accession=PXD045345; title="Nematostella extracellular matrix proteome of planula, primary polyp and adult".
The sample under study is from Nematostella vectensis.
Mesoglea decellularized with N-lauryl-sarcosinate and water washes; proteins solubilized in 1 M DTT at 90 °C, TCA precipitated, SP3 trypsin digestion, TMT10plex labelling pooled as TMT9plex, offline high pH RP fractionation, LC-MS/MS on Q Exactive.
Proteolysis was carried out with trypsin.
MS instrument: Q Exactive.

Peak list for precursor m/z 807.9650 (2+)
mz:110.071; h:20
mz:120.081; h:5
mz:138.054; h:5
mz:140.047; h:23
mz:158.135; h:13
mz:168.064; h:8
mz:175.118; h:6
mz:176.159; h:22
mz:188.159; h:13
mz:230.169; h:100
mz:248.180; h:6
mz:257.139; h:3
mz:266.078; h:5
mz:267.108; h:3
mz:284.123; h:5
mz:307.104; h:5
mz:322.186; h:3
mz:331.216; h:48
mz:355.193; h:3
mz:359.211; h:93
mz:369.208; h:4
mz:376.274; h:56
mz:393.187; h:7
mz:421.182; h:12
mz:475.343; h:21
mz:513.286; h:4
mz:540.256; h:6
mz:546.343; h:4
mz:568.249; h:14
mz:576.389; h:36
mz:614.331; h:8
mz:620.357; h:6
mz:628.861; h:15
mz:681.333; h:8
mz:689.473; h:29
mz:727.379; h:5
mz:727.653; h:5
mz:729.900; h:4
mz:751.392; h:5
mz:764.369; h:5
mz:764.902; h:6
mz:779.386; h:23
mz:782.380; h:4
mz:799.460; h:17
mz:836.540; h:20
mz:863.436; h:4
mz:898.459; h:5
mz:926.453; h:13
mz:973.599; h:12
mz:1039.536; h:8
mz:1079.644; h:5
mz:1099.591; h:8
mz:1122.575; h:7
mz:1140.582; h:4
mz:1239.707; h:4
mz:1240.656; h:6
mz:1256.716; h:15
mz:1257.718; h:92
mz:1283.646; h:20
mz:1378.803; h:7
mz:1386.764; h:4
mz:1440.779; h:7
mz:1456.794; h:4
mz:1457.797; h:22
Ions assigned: 376.274 [y1], 475.343 [y2], 576.389 [y3], 689.473 [y4], 836.540 [y5], 973.599 [y6], 1256.716 [y9], 628.861 [y9++], 359.211 [b1], 513.286 [b3], 779.386 [b5], 926.453 [b6], 1039.536 [b7], 1140.582 [b8], 1122.575 [b8-H2O], 331.216 [a1], 751.392 [a5], 898.459 [a6], 267.108 [internal-EH], 284.123 [internal-PGE], 421.182 [internal-PGEH], 568.249 [internal-PGEHF], 681.333 [internal-PGEHFL], 110.071 [H immonium], 120.081 [F immonium], 230.169 [intact tag]
Rank 1: (tmt)-EPGEHFLTVK(tmt)
Certainty: confident
Elemental formula: C69[13C]8H121N15[15N]2O20 | Bonds covered: 8 of 9 | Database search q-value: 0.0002 | Protein match: Calponin-homology (CH) domain-containing protein (NEMVEDRAFT_v1g239614, A7RNL3) | Protein's organism: Nematostella vectensis | Measured neutral mass: 1613.915 Da | Order taken from the database: P2-G3